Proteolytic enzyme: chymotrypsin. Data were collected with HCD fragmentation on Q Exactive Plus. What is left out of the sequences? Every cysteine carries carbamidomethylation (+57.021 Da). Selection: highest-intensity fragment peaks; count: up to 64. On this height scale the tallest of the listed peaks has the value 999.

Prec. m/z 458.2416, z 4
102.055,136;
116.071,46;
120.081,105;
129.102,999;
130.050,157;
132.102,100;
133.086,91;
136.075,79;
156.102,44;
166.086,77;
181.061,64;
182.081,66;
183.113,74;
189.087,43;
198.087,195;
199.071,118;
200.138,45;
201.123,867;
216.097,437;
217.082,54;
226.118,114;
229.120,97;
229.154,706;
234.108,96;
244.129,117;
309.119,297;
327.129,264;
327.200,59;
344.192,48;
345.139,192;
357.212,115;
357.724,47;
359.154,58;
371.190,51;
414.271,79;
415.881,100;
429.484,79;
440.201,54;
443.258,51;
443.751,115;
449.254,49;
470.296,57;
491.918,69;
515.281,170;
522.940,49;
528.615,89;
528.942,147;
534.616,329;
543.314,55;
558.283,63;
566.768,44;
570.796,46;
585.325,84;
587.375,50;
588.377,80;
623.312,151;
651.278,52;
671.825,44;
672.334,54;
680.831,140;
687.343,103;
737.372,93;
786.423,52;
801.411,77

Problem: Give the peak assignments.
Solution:
  102.055 E immonium
  132.102 y1
  189.087 SE-CO internal
  199.071 SE-H2O internal
  201.123 a2
  217.082 SE internal
  229.120 b2
  229.154 y2
  244.129 DK internal
  327.200 y6-H2O(2+)
  357.212 b3
  359.154 DKD internal
  414.271 y4
  415.881 y11(3+)
  429.484 y15(4+)
  443.258 KEGK internal
  449.254 y8-NH3(2+)
  470.296 b4
  491.918 y13(3+)
  515.281 y9(2+)
  543.314 y5
  570.796 y10-H2O(2+)
  585.325 b5
  623.312 y11(2+)
  671.825 y12-H2O(2+)
  680.831 y12(2+)
  737.372 y13(2+)

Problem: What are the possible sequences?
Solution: {"DIKLDSEDKDKEGKPL": 0.99}